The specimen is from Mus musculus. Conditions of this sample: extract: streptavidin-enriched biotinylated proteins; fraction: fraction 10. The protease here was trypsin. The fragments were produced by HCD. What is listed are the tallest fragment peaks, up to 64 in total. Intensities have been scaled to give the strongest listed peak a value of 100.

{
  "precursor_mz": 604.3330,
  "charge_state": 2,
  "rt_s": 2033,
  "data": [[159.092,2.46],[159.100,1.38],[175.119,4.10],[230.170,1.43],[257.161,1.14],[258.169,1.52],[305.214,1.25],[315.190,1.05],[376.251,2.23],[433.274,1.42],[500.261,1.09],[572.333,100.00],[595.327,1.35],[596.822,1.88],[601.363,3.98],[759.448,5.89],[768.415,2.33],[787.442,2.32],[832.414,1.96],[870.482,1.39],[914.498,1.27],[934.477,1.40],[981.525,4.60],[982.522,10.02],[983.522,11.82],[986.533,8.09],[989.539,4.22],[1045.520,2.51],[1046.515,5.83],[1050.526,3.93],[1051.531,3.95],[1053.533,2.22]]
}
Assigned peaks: y1 +R = 175.12 | y7 = 832.41 | b1 +(+304.21)-A = 376.25 | b2 +G = 433.27 | b4 +PA = 601.36 | b5 +W = 787.44 | b6 +M(+15.99) = 934.48 | y2-17 = 257.16 | y7-64 = 768.42 | b6-64 = 870.48 | a5 = 759.45 | p-64^2+ = 572.33 | p-18^2+ = 595.33 | immonium W = 159.09 | tag ion = 305.21
Match: (+304.21)-AGPAWM(+15.99)VR 0.90
Modifications: a TMTpro tag on the N-terminus and oxidation on M6
Error: +0.9 ppm
Protein: Microtubule-associated protein 6 (Map6, Q7TSJ2)
Position in protein: 377-384
Taxon: Mus musculus